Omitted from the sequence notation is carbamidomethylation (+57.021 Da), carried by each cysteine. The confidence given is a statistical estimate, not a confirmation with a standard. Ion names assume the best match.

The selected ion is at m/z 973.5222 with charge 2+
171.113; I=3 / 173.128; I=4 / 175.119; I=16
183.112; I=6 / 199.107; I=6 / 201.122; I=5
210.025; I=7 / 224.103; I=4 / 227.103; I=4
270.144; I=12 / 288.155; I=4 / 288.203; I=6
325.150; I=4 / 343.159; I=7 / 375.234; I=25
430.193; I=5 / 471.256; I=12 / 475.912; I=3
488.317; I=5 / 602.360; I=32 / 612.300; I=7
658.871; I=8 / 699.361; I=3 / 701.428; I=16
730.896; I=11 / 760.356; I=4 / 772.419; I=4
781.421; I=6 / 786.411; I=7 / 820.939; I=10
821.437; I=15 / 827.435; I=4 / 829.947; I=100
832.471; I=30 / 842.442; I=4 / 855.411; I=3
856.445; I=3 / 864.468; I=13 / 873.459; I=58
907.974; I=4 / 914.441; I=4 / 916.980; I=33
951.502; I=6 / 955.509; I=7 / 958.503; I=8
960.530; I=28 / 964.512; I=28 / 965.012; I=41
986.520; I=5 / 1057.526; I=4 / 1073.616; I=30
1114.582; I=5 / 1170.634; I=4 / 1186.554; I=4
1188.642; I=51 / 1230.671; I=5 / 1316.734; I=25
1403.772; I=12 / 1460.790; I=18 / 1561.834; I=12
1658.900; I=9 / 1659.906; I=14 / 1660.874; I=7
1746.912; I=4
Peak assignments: internal PT-CO (171.113) | a2 (173.128) | y1 (175.119) | b2-H2O (183.112) | internal PT (199.107) | b2 (201.122) | b3-H2O (270.144) | b3 (288.155) | y2 (288.203) | internal SPTG (343.159) | y3 (375.234) | internal PTGSK (471.256) | y4 (488.317) | y5 (602.360) | b7-H2O (612.300) | y11^2 (658.871) | y6 (701.428) | y13^2 (730.896) | y14-H2O^2 (772.419) | y14^2 (781.421) | b15^2 (786.411) | y15-H2O^2 (820.939) | y15-NH3^2 (821.437) | y15^2 (829.947) | y7 (832.471) | b9-H2O (855.411) | y16-H2O^2 (864.468) | y16^2 (873.459) | y17-H2O^2 (907.974) | y17^2 (916.980) | y8 (960.530) | parent-H2O^2 (964.512) | parent-NH3^2 (965.012) | b10 (986.520) | y9 (1073.616) | b11 (1114.582) | y10-H2O (1170.634) | y10 (1188.642) | y11 (1316.734) | y12 (1403.772) | y13 (1460.790) | y14 (1561.834) | y15 (1658.900) | y15 13C (1659.906)
Proposed peptide: ISSPTGSKDLQMVNISLR (0.99)
Modified residues: none
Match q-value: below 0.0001
Observed mass: 1945.030 Da
Residues whose order the peaks leave open: none

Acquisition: The study covers Homo sapiens and Mus musculus. The peptides result from digestion with trypsin. Data acquired on Q Exactive.